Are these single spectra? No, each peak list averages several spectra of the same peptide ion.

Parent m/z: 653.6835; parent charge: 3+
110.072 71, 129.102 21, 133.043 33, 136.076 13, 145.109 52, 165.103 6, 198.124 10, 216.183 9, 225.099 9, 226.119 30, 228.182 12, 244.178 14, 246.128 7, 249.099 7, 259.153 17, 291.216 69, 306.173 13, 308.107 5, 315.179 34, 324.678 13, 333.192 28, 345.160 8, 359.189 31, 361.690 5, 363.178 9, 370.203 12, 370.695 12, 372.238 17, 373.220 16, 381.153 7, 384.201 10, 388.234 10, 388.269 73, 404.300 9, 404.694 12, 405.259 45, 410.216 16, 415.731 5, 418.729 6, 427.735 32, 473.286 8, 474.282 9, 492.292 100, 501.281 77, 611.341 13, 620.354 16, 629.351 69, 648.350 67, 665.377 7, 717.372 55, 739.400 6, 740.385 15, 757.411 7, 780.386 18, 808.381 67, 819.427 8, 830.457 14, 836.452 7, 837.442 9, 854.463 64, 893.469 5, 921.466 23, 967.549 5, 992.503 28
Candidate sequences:
* (itraq4)-VEQFC(cam)IALPQHSNK(itraq4), probability 0.99
Modifications: an iTRAQ 4-plex tag on the N-terminus, carbamidomethylation on C5 and an iTRAQ 4-plex tag on K14
Molecular formula: C81[13C]6H139N23[15N]2O24S
Backbone bonds with an ion: 13 of 13
Order not fixed by the main ion series: none
Annotated peaks: 291.216 [y1], 405.259 [y2], 492.292 [y3], 629.351 [y4], 315.179 [y4++], 757.411 [y5], 854.463 [y6], 427.735 [y6++], 967.549 [y7], 244.178 [b1], 373.220 [b2], 501.281 [b3], 648.350 [b4], 808.381 [b5], 921.466 [b6], 992.503 [b7], 388.234 [y2-NH3], 474.282 [y3-H2O], 611.341 [y4-H2O], 306.173 [y4-H2O++], 739.400 [y5-H2O], 740.385 [y5-NH3], 370.203 [y5-H2O++], 370.695 [y5-NH3++], 836.452 [y6-H2O], 837.442 [y6-NH3], 418.729 [y6-H2O++], 216.183 [a1], 473.286 [a3], 620.354 [a4], 780.386 [a5], 893.469 [a6], 198.124 [int(PQ-CO)], 225.099 [int(HS)], 226.119 [int(PQ)], 308.107 [int(FC(cam))], 345.160 [int(C(cam)IA)], 363.178 [int(PQH)], 110.072 [imm H], 133.043 [imm C(cam)], 145.109 [cleaved tag]

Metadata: Species of origin: Plasmodium falciparum. Tandem mass spectra were obtained by HCD.